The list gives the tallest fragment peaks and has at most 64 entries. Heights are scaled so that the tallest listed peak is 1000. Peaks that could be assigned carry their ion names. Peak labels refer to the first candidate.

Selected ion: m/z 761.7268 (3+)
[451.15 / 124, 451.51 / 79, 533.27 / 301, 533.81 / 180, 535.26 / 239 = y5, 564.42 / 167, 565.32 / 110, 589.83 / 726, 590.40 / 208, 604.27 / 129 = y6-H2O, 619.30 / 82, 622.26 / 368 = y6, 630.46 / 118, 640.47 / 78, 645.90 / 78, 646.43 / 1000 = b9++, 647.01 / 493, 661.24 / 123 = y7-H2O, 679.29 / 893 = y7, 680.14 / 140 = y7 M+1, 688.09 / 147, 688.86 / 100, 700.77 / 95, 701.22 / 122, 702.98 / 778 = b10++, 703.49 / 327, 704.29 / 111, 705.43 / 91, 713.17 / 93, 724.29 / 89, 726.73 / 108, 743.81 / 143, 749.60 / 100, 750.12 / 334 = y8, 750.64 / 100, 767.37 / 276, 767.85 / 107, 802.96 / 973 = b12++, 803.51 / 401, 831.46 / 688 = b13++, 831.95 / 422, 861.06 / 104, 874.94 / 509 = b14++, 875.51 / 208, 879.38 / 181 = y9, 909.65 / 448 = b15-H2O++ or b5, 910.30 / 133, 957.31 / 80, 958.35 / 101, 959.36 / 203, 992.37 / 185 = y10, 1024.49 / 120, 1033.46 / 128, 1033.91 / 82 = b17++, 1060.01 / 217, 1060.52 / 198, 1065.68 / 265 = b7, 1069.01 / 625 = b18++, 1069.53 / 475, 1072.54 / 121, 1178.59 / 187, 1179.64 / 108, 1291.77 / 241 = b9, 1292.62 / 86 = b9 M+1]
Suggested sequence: [+304.2071]-LSFEQGVLILEAGSSDDAQ
Assignment confidence: confident, 99%
Next best: -
Modified residues: a TMTpro tag on the N-terminus | Molecular formula: C93[13C]7H160N22[15N]2O36 | Monoisotopic mass: 2282.1603 Da | Error: -0.7 ppm | Bond coverage: 9 of 18 | Observed mass: 2282.159 Da | Cleavage: one end was not made by the enzyme | Stretches of unproven order: L1-V7, S15-D17

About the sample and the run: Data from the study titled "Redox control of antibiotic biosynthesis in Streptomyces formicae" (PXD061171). The biological material was derived from Streptomyces formicae. Sample conditions: material: whole-cell biomass; medium: SFM agar; time: 5 days growth. Digestion of the proteins employed trypsin. Peptides were fragmented with CID and the spectra were recorded on Orbitrap Eclipse. Fragments were measured at unit resolution, so match them within 0.5 m/z.